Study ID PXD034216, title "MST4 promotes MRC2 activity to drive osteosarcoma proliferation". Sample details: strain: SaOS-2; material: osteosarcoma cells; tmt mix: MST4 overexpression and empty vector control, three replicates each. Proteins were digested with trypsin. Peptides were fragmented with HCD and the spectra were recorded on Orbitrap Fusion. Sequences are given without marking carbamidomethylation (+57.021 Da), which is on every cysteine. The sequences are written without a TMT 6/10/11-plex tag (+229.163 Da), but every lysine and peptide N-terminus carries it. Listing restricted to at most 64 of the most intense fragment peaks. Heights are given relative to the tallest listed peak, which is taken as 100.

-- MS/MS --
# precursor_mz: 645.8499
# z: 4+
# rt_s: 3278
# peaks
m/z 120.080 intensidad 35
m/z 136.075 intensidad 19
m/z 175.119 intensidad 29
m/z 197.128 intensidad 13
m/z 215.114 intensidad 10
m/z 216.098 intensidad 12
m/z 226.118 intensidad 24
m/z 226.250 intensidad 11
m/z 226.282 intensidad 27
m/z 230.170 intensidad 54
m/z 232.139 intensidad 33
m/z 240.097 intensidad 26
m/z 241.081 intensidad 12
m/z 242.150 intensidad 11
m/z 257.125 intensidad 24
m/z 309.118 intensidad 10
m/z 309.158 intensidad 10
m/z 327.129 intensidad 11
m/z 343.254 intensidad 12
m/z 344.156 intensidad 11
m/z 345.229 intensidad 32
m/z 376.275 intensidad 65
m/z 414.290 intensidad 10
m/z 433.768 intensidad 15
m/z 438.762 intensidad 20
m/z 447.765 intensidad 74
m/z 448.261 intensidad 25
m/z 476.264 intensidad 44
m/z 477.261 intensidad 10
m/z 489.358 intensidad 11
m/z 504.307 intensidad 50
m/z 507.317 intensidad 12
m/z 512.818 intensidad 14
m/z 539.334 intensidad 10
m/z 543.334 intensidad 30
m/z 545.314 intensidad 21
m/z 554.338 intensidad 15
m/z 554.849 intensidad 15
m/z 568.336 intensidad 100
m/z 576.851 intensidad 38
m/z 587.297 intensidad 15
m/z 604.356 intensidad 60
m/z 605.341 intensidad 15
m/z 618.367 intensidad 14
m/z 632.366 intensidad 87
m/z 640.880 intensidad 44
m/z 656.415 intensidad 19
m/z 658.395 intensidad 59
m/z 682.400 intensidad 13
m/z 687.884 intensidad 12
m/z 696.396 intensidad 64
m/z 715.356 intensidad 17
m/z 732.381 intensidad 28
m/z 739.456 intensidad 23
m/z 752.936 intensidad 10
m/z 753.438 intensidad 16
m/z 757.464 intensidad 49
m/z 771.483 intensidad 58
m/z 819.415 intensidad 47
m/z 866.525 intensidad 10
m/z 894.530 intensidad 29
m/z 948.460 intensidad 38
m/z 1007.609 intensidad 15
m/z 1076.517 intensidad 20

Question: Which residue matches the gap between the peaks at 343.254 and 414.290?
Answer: The gap equals 71.036 and corresponds to alanine (A), which has a residue mass of 71.037.

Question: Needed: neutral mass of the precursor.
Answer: Neutral mass = 4 × (m/z − 1.00728) = 2579.370 Da.

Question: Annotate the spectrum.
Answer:
| m/z | ion |
|---|---|
| 175.119 | y(1) |
| 215.114 | y(2)-NH3 |
| 216.098 | internal SQ |
| 230.170 | tag ion |
| 232.139 | y(2) |
| 242.150 | internal LQ |
| 257.125 | internal QQ |
| 343.254 | b(1) |
| 344.156 | internal SQQ |
| 345.229 | y(3) |
| 414.290 | b(2) |
| 438.762 | b(6)-H2O(2+) |
| 447.765 | b(6)(2+) |
| 476.264 | y(4) |
| 504.307 | b(7)(2+) |
| 543.334 | b(3) |
| 568.336 | b(8)(2+) |
| 587.297 | y(5)-NH3 |
| 632.366 | b(9)(2+) |
| 656.415 | b(4) |
| 687.884 | b(10)-NH3(2+) |
| 696.396 | b(10)(2+) |
| 715.356 | y(6)-NH3 |
| 732.381 | y(6) |
| 739.456 | b(5)-H2O |
| 752.936 | b(11)(2+) |
| 753.438 | b(11)(2+) 13C |
| 757.464 | b(5) |
| 819.415 | y(7) |
| 866.525 | a(6) |
| 894.530 | b(6) |
| 948.460 | y(8) |
| 1007.609 | b(7) |
| 1076.517 | y(9) |

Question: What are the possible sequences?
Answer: IAEITHLQQQLQESQQMLGR
Assignment confidence: confident, 99%
Not ruled out: nothing close

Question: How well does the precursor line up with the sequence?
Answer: The calculated m/z equals 645.8496; accordingly, the error equals +0.5 ppm.

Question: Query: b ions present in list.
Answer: b1, b2, b3, b4, b5, b6, b7, b8, b9, b10 and b11.

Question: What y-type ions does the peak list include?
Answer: y1, y2, y3, y4, y6, y7, y8 and y9.

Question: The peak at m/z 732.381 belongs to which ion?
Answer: The peak at m/z 732.381 is assigned to y(6), which represents the last 6 residues (QQMLGR), charge 1+.